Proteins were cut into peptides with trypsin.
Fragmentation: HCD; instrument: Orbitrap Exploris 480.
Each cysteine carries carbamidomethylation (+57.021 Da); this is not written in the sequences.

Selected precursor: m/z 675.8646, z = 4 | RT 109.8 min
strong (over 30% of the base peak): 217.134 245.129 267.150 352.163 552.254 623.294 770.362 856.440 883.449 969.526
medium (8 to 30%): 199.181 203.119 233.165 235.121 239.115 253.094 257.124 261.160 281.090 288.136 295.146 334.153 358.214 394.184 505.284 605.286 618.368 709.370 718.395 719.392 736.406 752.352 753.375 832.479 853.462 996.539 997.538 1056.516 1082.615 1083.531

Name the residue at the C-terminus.
Histidine (H)

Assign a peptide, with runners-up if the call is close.
VDHPFLFLILHEDKILFAGTHTH
Certainty: secure

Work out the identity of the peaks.
mz,ion
217.134,internal-PF-CO
233.165,internal-FL-CO
235.121,internal-HP
239.115,y2-H2O
245.129,internal-PF
253.094,internal-DH
257.124,y2
261.160,internal-FL
334.153,b3-H2O
352.163,b3
358.214,internal-PFL
394.184,y3
505.284,internal-PFLF
552.254,y5
605.286,y6-H2O
618.368,internal-PFLFL
623.294,y6
709.370,b6
752.352,y7-H2O
753.375,y13++
770.362,y7
856.440,b7
883.449,y8
969.526,b8
996.539,y9
997.538,y9 isotope
1082.615,b9

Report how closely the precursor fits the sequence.
With a calculated m/z of 675.8629, the error comes to +2.6 ppm.